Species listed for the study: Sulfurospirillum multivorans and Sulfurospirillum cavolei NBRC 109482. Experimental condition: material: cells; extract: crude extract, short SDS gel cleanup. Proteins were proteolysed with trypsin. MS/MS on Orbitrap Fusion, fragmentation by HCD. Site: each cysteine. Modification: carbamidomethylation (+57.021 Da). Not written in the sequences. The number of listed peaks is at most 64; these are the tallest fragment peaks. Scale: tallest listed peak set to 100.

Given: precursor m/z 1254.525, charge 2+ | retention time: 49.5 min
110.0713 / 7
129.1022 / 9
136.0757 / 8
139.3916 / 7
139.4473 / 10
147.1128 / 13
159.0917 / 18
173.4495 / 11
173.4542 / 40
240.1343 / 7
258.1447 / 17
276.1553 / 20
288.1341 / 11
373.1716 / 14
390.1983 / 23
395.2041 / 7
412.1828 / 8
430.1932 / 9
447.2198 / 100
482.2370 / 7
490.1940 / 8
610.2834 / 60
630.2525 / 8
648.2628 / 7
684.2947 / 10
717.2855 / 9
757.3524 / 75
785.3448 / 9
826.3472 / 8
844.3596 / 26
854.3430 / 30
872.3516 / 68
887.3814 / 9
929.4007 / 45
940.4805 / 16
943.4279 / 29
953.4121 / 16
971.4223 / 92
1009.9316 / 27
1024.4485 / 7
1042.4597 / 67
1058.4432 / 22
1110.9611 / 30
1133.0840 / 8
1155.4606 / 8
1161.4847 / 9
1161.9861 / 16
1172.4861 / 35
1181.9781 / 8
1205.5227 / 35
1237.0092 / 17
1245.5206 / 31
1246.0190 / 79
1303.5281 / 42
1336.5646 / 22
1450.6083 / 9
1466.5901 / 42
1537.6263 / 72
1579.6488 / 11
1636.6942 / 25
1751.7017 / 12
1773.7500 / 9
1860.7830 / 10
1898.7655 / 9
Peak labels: 147.1128 is y(1), 276.1553 is y(2), 390.1983 is y(3), 447.2198 is y(4), 610.2834 is y(5), 757.3524 is y(6), 929.4007 is y(8), 1058.4432 is y(9), 1172.4861 is y(10), 1303.5281 is y(11), 1466.5901 is y(12), 1537.6263 is y(13), 1773.7500 is y(15), 887.3814 is y(15)²⁺, 1860.7830 is y(16), 1009.9316 is y(18)²⁺, 1110.9611 is y(20)²⁺, 1161.4847 is y(21)²⁺, 288.1341 is b(2), 490.1940 is b(4), 648.2628 is b(6), 872.3516 is b(8), 971.4223 is b(9), 1042.4597 is b(10), 1205.5227 is b(11), 1336.5646 is b(12), 1450.6083 is b(13), 1579.6488 is b(14), 1751.7017 is b(16), 1898.7655 is b(17), 129.1022 is y(1)-H2O, 258.1447 is y(2)-H2O, 373.1716 is y(3)-NH3, 430.1932 is y(4)-NH3, 1155.4606 is y(10)-NH3, 630.2525 is b(6)-H2O, 717.2855 is b(7)-H2O, 854.3430 is b(8)-H2O, 953.4121 is b(9)-H2O, 1024.4485 is b(10)-H2O, 844.3596 is a(8), 943.4279 is a(9), 1245.5206 is p-H2O²⁺, 1246.0190 is p-NH3²⁺, 395.2041 is internal ASHV, 110.0713 is imm. H, 136.0757 is imm. Y, 159.0917 is imm. W, 1161.9861 is y(21)²⁺ iso1
Hits:
1. WTSDSASHVAYMNEGDFYGNEK	0.99
Mods: none
Monoisotopic mass: 2507.0336 Da
Explained intensity: 87%
Bond coverage: 18 of 21
Protein: Isocitrate dehydrogenase [NADP] (icd, A0AA86ANI6)
Protein positions: 167-188
Neutral mass: 2507.035 Da
Residues whose order the peaks leave open: S3-D4, S5-A6, G15-D16